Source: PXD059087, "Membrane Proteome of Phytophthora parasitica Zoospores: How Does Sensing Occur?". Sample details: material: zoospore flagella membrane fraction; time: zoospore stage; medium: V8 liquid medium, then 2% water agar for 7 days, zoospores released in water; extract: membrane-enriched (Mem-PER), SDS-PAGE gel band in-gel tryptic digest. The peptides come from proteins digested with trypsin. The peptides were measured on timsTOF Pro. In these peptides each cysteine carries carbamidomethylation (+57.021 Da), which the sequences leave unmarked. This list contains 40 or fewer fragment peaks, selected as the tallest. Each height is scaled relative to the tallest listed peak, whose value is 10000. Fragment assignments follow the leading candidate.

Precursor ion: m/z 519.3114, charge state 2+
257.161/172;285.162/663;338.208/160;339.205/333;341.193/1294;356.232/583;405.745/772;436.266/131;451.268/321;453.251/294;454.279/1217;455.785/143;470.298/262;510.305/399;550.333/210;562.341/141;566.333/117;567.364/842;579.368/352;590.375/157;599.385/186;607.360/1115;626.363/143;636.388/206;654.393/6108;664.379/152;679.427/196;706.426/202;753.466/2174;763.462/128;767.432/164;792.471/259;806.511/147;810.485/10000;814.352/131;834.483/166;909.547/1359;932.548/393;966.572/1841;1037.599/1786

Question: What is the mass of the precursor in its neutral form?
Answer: 1036.608 Da, found by subtracting 1.00728 from the m/z and multiplying the difference by 2.

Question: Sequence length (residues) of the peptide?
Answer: Peptide length = 11 residues.

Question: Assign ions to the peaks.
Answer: y3 (341.193); y8 2+ (405.745); y4-H2O (436.266); internal-SIIH (451.268); b6-H2O (453.251); y4 (454.279); p-H2O 2+ (510.305); y5-NH3 (550.333); b7-H2O (566.333); y5 (567.364); y6-H2O (636.388); y6 (654.393); y7 (753.466); y8-H2O (792.471); y8 (810.485); b9 (834.483); y9 (909.547); y10 (966.572)

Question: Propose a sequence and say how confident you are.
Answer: AGVGVSIIHGK
Certainty: almost certain